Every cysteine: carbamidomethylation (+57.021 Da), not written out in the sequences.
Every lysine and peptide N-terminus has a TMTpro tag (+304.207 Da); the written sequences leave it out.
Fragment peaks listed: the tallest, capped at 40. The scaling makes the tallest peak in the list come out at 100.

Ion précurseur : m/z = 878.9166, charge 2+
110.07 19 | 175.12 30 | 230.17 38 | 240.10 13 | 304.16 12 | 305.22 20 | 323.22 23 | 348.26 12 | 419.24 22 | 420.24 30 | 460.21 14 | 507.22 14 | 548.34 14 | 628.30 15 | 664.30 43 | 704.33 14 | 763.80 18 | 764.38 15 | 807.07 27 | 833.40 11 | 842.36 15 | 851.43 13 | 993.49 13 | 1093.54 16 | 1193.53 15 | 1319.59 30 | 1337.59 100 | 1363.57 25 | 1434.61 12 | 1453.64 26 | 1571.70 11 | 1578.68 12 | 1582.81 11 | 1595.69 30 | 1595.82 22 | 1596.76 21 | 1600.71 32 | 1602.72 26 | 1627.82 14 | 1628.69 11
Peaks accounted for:
m/z 175.12: y1 +R
m/z 304.16: y2 +E
m/z 664.30: y5 +WSS
m/z 1193.53: y10
m/z 1337.59: y12 +GS
m/z 420.24: b1 +D
m/z 764.38: b5
m/z 1093.54: b8 +SLE
m/z 460.21: y4-H2O
m/z 1319.59: y12-H2O
m/z 833.40: b6-H2O
Call: DGSEASLEWSSER (firm)
Modifications: only the fixed ones
Monoisotopic mass: 1755.8236 Da
Backbone bonds with an ion: 6 of 12
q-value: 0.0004
Taxon: Homo sapiens
Neutral mass: 1755.819 Da
Order not fixed by the main ion series: G2-S3, E4-A5, S6-E8, W9-S11

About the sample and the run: The sample analysed here came from Homo sapiens. The proteins underwent trypsin digestion. Precursors were fragmented using HCD; instrument: Orbitrap Astral.